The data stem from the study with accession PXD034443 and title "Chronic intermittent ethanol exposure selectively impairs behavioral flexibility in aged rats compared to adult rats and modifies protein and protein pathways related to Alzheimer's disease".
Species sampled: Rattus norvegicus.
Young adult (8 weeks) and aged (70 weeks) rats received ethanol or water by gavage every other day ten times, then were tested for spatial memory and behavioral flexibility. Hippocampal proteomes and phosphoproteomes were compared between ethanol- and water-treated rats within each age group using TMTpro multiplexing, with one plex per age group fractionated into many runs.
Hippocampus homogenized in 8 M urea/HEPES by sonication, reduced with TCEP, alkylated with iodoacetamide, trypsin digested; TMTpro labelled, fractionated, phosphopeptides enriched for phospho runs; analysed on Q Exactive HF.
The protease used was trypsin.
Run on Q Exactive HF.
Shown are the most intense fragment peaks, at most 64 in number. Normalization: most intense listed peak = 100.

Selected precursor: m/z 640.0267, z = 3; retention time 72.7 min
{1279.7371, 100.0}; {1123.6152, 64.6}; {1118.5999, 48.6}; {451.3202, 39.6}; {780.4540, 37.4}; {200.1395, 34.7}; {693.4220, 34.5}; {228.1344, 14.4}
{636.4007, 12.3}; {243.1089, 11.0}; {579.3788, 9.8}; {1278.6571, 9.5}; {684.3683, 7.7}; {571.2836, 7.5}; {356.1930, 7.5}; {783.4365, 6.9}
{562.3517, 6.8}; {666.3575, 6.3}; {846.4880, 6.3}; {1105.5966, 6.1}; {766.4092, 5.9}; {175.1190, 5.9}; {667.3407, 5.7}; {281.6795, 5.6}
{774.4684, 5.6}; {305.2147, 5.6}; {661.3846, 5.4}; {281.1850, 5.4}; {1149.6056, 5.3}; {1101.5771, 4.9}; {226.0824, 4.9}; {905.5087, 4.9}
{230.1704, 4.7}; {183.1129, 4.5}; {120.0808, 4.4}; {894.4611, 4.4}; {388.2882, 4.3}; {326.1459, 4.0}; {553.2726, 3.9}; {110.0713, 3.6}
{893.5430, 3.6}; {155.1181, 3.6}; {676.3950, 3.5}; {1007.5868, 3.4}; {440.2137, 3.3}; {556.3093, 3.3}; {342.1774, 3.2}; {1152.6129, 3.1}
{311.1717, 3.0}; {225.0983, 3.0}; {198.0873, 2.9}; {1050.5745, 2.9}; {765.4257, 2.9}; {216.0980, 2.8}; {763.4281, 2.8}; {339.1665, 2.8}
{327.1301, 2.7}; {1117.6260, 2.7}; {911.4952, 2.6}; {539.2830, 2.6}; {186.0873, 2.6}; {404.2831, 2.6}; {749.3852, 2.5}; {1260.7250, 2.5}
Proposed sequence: NIQNTLVQNLSGGQK(tmtpro)
Reliability: confident, 99%
Modifications: a TMTpro tag on K15 | Chemical formula: C75[13C]7H141N23[15N]2O27 | Error: -1.1 ppm | Explained intensity: 47% | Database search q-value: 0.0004 | From protein: ATP-binding cassette, subfamily A (ABC1), member 8a (Abca8a, D3ZCF8) | Protein positions: 612-626 | Organism: Rattus norvegicus | Measured neutral mass: 1917.058 Da | Residues whose order the peaks leave open: N1-I2, N4-T5
Peak assignments:
{1279.7371, 100.0} none; {1123.6152, 64.6} none; {1118.5999, 48.6} none; {451.3202, 39.6} y1+; {780.4540, 37.4} y5+; {200.1395, 34.7} a2+; {693.4220, 34.5} y4+; {228.1344, 14.4} b2+
{636.4007, 12.3} y3+; {243.1089, 11.0} int(QN); {579.3788, 9.8} y2+; {1278.6571, 9.5} none; {684.3683, 7.7} b6+; {571.2836, 7.5} b5+; {356.1930, 7.5} b3+; {783.4365, 6.9} b7+
{562.3517, 6.8} y2-NH3+; {666.3575, 6.3} b6-H2O+; {846.4880, 6.3} none; {1105.5966, 6.1} none; {766.4092, 5.9} b7-NH3+; {175.1190, 5.9} none; {667.3407, 5.7} b6-NH3+; {281.6795, 5.6} y2-NH3++
{774.4684, 5.6} none; {305.2147, 5.6} intact tag; {661.3846, 5.4} none; {281.1850, 5.4} none; {1149.6056, 5.3} none; {1101.5771, 4.9} none; {226.0824, 4.9} none; {905.5087, 4.9} none
{230.1704, 4.7} none; {183.1129, 4.5} none; {120.0808, 4.4} none; {894.4611, 4.4} b8-NH3+; {388.2882, 4.3} none; {326.1459, 4.0} none; {553.2726, 3.9} b5-H2O+; {110.0713, 3.6} none
{893.5430, 3.6} y6+; {155.1181, 3.6} none; {676.3950, 3.5} y4-NH3+; {1007.5868, 3.4} y7+; {440.2137, 3.3} none; {556.3093, 3.3} none; {342.1774, 3.2} int(VQN); {1152.6129, 3.1} none
{311.1717, 3.0} none; {225.0983, 3.0} none; {198.0873, 2.9} int(NT-H2O); {1050.5745, 2.9} none; {765.4257, 2.9} b7-H2O+; {216.0980, 2.8} int(NT); {763.4281, 2.8} y5-NH3+; {339.1665, 2.8} b3-NH3+
{327.1301, 2.7} none; {1117.6260, 2.7} y8-H2O+; {911.4952, 2.6} b8+; {539.2830, 2.6} none; {186.0873, 2.6} int(GQ); {404.2831, 2.6} none; {749.3852, 2.5} none; {1260.7250, 2.5} none